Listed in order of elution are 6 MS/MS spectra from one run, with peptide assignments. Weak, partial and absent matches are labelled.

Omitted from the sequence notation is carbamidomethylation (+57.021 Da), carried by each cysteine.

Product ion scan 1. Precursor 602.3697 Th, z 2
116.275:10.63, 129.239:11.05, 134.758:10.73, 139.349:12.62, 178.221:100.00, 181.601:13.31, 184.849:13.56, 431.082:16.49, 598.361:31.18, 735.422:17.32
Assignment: LLK(+114.04)HPNIVR
P(correct): 90%
Theoretical neutral mass: 1202.7248 Da | Mass error: +0.1 ppm | Measured neutral mass: 1202.725 Da | Order taken from the database: L1-K3, P5-R9
Annotated peaks: [(598.361, "y5"), (735.422, "y6")]

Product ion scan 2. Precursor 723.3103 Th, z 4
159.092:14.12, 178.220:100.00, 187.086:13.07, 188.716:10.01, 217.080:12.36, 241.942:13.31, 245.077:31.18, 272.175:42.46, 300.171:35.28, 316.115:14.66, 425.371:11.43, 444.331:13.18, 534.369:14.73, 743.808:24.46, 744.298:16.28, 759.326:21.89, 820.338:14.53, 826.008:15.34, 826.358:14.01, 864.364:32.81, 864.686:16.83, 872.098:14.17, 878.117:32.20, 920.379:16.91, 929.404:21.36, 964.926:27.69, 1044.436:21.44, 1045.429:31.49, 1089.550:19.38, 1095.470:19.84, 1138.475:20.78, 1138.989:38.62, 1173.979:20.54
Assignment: LWDEASTCAQK(+114.04)CCAFNDTREEGK
P(correct): 70%
Other possibilities: LWDEASTCAQKCCAFNDTREEGK(+114.04) [20%]
The site of the modification is ambiguous.
Species: Homo sapiens | Measured neutral mass: 2889.212 Da
Annotated peaks, assuming the first: [(159.092, "W immonium"), (272.175, "a2"), (300.171, "b2"), (316.115, "int(DEA)"), (743.808, "y12²⁺"), (759.326, "y18³⁺"), (826.008, "y20³⁺"), (864.364, "y21³⁺"), (920.379, "y14-NH3²⁺"), (1044.436, "y16²⁺"), (1138.475, "y18²⁺"), (1173.979, "y19²⁺")]

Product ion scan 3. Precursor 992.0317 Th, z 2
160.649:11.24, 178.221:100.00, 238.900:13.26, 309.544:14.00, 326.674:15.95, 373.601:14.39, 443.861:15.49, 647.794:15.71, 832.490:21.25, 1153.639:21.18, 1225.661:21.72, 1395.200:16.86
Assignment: SSALASK(+114.04)ATGYPLAYVAAK
P(correct): 60%
Other possibilities: something else [40%]
Measured neutral mass: 1982.049 Da
Annotated peaks: [(832.490, "y8"), (1153.639, "y11")]

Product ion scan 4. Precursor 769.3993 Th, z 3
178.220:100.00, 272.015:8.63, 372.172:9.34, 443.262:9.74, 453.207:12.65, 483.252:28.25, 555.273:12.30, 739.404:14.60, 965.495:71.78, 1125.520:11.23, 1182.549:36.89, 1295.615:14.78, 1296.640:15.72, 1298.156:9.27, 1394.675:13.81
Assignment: GGAGNISLK(+114.04)VLGCPEALTGSYK
P(correct): 90%
Theoretical neutral mass: 2305.1736 Da | Mass error: +1.1 ppm | Species: Homo sapiens | Measured neutral mass: 2305.176 Da | Order taken from the database: G1-K9, P14-E15, A16-L17, T18-K22
Annotated peaks: [(443.262, "int(SLK(+114.04))"), (453.207, "b6-NH3"), (483.252, "y9²⁺"), (555.273, "y5"), (739.404, "y7"), (965.495, "y9"), (1125.520, "y10"), (1182.549, "y11"), (1295.615, "y12"), (1394.675, "y13")]

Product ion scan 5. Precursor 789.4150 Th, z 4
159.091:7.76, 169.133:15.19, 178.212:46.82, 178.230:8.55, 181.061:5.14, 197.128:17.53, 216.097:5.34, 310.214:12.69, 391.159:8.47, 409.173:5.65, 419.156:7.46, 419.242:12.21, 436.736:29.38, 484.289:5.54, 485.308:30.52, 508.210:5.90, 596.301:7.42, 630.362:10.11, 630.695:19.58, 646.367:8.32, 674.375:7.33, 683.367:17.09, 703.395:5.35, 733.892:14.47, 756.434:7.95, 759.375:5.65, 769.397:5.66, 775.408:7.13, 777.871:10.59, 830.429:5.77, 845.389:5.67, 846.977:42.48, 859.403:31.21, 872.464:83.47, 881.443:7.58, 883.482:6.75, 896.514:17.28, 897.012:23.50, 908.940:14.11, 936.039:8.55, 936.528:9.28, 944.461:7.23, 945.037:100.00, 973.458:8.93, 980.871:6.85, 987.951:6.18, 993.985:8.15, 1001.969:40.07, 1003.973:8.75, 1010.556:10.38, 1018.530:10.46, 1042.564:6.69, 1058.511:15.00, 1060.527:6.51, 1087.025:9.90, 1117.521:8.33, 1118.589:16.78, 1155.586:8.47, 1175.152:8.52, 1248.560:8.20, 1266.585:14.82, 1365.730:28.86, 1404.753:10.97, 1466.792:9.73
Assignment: ESGYAGK(+114.04)ISQMPVILTPLHFDRDPLQK
P(correct): 90%
Theoretical neutral mass: 3153.6281 Da | Mass error: +0.9 ppm | Species: Homo sapiens | Measured neutral mass: 3153.631 Da | Order taken from the database: E1-A5, G6-Q10, P17-L18, F20-D21, R22-D23, P24-K27
Annotated peaks: [(310.214, "int(PVI)"), (419.156, "b4-H2O"), (484.289, "int(AGK(+114.04)I)"), (485.308, "y4"), (508.210, "b5"), (630.362, "y16³⁺"), (630.695, "y16³⁺ isotope"), (674.375, "y11-H2O²⁺"), (683.367, "y11²⁺"), (733.892, "y12²⁺"), (756.434, "y6"), (846.977, "y14²⁺"), (896.514, "y15²⁺"), (897.012, "y15²⁺ isotope"), (936.039, "y16-H2O²⁺"), (936.528, "y16-NH3²⁺"), (945.037, "y16²⁺"), (1010.556, "y17²⁺"), (1018.530, "y8"), (1117.521, "b10-H2O"), (1155.586, "y9"), (1248.560, "b11-H2O"), (1266.585, "b11"), (1365.730, "y11"), (1466.792, "y12")]

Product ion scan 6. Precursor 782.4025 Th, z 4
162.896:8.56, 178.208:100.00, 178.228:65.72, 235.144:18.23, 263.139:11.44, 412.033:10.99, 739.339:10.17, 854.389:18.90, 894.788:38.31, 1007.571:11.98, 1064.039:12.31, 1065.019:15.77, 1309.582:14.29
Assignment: VYALPEDLVEVK(+114.04)PKMVM(+15.99)TVFACLMGR
P(correct): 25%
Other possibilities: VYALPEDLVEVKPK(+114.04)M(+15.99)VMTVFACLMGR [20%]; VYALPEDLVEVK(+114.04)PKM(+15.99)VMTVFACLMGR [15%]; something else [40%]
The site of the modification is ambiguous.
Measured neutral mass: 3125.581 Da
Annotated peaks, assuming the first: [(235.144, "a2"), (263.139, "b2"), (854.389, "y7"), (1064.039, "y17²⁺")]

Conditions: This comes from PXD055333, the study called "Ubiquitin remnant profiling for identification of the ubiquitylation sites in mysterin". The sample originates from Homo sapiens. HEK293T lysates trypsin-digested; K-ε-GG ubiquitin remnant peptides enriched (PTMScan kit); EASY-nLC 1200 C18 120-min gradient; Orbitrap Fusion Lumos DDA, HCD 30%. Experimental condition: strain: HEK293T; material: cells; genotype: mysterin RING finger and ATPase mutant (H4014N/K2426A/K2775A) overexpression; extract: K-ε-GG ubiquitin remnant peptide enrichment. The enzyme used for digestion was trypsin. The peptide ions were fragmented by HCD; the mass spectrometer was Orbitrap Fusion Lumos.